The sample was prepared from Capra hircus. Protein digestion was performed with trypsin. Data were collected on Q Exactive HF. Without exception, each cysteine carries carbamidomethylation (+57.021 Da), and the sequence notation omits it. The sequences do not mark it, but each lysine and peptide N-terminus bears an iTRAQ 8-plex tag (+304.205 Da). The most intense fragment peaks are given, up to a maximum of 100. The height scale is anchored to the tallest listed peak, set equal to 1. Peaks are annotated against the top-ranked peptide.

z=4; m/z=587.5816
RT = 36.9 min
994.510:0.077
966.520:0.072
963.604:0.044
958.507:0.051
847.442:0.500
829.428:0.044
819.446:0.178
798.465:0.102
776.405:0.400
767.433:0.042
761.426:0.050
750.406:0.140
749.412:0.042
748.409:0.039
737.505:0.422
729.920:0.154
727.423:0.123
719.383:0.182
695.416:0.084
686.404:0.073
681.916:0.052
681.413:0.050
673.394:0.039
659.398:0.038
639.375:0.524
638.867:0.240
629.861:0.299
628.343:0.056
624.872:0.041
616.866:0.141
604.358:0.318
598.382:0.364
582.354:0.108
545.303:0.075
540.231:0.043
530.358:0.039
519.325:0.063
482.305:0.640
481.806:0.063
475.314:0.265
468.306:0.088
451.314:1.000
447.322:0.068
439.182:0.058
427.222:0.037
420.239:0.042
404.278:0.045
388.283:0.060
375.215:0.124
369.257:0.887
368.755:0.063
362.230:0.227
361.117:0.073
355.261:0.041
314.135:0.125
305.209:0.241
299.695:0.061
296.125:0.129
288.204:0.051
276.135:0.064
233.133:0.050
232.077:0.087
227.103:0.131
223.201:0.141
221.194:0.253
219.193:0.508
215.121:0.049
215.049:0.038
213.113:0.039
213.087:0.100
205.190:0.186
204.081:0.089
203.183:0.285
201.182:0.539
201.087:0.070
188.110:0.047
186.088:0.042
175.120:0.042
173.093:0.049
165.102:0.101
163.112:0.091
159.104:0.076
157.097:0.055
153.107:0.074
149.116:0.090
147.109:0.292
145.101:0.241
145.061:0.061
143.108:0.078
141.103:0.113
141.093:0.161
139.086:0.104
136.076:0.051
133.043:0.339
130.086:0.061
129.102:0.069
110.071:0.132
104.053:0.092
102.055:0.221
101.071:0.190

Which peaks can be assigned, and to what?
451.314 = y1, 598.382 = y2, 299.695 = y2^2, 727.423 = y3, 798.465 = y4, 737.505 = b1, 369.257 = b1^2, 963.604 = b3, 482.305 = b3^2, 638.867 = b6^2, 695.416 = b7^2, 629.861 = b6-H2O^2, 686.404 = b7-H2O^2, 296.125 = int(PDT-H2O), 314.135 = int(PDT), 361.117 = int(CAE), 439.182 = int(PEPD), 102.055 = immonium E, 133.043 = immonium C(cam), 305.209 = tag ion

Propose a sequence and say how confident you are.
KPEPDTLCAEFK (prob. 0.99)